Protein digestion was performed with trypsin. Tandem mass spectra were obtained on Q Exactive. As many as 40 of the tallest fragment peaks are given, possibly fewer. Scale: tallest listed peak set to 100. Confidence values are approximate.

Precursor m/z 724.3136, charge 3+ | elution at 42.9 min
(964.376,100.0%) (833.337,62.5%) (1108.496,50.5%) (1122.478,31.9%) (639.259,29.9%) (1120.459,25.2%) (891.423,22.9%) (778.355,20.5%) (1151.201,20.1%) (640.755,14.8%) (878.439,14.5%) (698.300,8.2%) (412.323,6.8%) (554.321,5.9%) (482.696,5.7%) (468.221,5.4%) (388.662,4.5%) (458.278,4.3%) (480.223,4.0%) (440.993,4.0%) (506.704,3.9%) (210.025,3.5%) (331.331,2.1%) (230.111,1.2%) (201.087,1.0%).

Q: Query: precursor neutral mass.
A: 2169.919 Da. Working: subtract the proton mass 1.00728 from the m/z, then multiply by 3.

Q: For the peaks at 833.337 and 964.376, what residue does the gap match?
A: Delta = 131.039; match: methionine (M) (residue mass 131.040).

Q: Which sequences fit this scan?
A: TAGTHYFIC[Carbamidomethyl]GVMGHC[Carbamidomethyl]SGGMK
P(correct): 99%

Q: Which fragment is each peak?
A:
m/z 639.259: y6
m/z 388.662: y7 2+ +H
m/z 833.337: y8 +G
m/z 964.376: y9 +M
m/z 482.696: y9 2+
m/z 1120.459: y11 +GV
m/z 640.755: y12 2+ +C[Carbamidomethyl]
m/z 230.111: b3 +TAG
m/z 468.221: b5 +TH
m/z 778.355: b7 +YF
m/z 891.423: b8 +I
m/z 1108.496: b10 +C[Carbamidomethyl]G
m/z 698.300: b13 2+ +VMG

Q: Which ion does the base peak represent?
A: The ion y9 gives the peak at m/z 964.376; it corresponds to the last 9 residues (MGHCSGGMK), charge 1+.

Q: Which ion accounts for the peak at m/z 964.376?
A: m/z 964.376 is assigned as y9, that is, the last 9 residues (MGHCSGGMK), charge 1+.

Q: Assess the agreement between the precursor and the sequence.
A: The calculated m/z is 724.3145, so the error is -1.2 ppm.